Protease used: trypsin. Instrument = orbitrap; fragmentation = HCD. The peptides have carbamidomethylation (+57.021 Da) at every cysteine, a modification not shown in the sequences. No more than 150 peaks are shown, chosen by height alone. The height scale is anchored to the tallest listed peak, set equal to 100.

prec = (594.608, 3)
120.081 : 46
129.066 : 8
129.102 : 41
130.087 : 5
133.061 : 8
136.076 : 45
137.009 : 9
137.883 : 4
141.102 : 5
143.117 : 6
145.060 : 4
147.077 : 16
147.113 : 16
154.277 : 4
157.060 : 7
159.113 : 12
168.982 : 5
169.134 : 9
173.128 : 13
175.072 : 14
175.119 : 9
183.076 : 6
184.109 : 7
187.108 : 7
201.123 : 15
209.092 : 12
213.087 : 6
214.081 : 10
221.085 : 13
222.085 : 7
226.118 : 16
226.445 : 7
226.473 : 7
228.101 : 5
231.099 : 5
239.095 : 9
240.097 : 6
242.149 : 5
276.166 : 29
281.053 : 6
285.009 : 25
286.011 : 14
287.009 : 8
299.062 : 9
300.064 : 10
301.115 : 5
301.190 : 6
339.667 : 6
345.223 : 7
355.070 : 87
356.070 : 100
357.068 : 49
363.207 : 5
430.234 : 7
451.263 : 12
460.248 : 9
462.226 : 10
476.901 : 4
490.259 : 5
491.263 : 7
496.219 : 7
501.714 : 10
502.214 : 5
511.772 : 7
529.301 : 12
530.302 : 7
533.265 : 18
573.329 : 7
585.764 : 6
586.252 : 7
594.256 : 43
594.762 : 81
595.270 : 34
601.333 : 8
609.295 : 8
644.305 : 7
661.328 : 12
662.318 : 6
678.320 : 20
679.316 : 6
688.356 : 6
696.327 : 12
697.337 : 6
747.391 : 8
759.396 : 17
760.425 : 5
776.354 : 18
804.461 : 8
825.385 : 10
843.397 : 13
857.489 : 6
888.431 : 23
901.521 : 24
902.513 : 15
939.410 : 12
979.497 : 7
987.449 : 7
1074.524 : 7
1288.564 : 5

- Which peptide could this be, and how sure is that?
  HSGVDLSFYDQAADTR, firm, 99%

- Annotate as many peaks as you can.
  {"120.081": "immonium F", "136.076": "immonium Y", "276.166": "y2", "678.320": "b7-H2O", "533.265": "y5", "776.354": "y7", "843.397": "b8", "696.327": "b7", "939.410": "y8", "661.328": "y6", "825.385": "b8-H2O", "462.226": "y4", "175.119": "y1", "609.295": "b6", "496.219": "b5", "644.305": "y6-NH3", "339.667": "b7-H2O 2+", "697.337": "b7 M+1"}

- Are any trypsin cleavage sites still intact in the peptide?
  Zero missed sites.

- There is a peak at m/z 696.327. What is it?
  The signal at m/z 696.327 is annotated b7: the first 7 residues (HSGVDLS), charge 1+.

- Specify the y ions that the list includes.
  y1, y2, y4, y5, y6, y7 and y8.

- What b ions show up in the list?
  b5, b6, b7 and b8.